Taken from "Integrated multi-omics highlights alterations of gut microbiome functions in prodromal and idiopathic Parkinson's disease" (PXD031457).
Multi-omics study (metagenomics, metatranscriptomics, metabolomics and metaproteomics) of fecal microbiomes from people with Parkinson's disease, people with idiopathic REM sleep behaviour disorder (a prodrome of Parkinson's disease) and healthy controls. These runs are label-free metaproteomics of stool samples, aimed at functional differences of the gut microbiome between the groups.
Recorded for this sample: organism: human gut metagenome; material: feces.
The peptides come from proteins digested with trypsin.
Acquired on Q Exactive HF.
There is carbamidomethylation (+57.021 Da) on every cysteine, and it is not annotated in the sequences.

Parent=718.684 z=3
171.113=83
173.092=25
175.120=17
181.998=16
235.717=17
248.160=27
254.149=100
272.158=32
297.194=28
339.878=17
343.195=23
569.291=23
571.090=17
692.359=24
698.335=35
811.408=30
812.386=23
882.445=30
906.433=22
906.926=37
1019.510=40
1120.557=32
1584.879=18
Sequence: GLTASTGM(ox)DALTHAIEGYTTK, probability 99%
Formula: C91H148N24O34S
Monoisotopic mass: 2153.0310 Da
Matched intensity: 78%
Bonds covered: 11 of 20
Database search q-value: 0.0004
Stretches of unproven order: G1-L2, S5-T6, G7-L11, G17-T19, T20-K21
Matched peaks: 254.149 b3-H2O, 171.113 b2, 1019.510 y9, 906.926 y17^2+ isotope, 698.335 y6, 1120.557 y10, 272.158 b3, 811.408 y7, 882.445 y8, 248.160 y2, 173.092 internal TA, 812.386 y15^2+, 343.195 b4, 569.291 y5, 906.433 y17^2+